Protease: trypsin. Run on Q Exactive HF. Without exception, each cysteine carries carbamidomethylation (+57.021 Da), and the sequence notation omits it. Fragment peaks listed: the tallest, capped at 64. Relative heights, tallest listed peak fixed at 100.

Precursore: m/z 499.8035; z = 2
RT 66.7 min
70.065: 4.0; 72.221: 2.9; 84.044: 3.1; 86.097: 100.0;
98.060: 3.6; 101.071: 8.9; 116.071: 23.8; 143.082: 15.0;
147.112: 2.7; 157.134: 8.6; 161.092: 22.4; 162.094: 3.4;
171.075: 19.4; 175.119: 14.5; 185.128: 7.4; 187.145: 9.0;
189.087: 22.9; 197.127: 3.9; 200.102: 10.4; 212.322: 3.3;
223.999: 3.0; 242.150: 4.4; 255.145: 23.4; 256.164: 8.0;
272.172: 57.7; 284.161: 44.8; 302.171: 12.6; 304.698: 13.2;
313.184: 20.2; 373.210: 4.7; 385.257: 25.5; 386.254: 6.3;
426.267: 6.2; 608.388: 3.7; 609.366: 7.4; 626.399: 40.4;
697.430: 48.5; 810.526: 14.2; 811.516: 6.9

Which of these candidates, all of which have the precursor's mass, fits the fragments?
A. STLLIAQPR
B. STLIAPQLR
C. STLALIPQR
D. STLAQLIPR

Best fit: D
b and y ions matched to peaks: 6 for A, 5 for B, 7 for C and 9 for D.

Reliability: 99%
Annotated peaks: 70.065 imm(P), 84.044 imm(Q-NH3), 86.097 imm(L/I), 101.071 imm(Q), 157.134 int. LA-CO, 161.092 a2, 162.094 a2 iso1, 171.075 b2-H2O, 175.119 y1, 185.128 int. LA, 189.087 b2, 200.102 int. AQ, 242.150 int. QL, 255.145 y2-NH3, 272.172 y2, 284.161 b3-H2O, 302.171 b3, 373.210 b4, 385.257 y3, 609.366 y5-NH3, 626.399 y5, 697.430 y6, 810.526 y7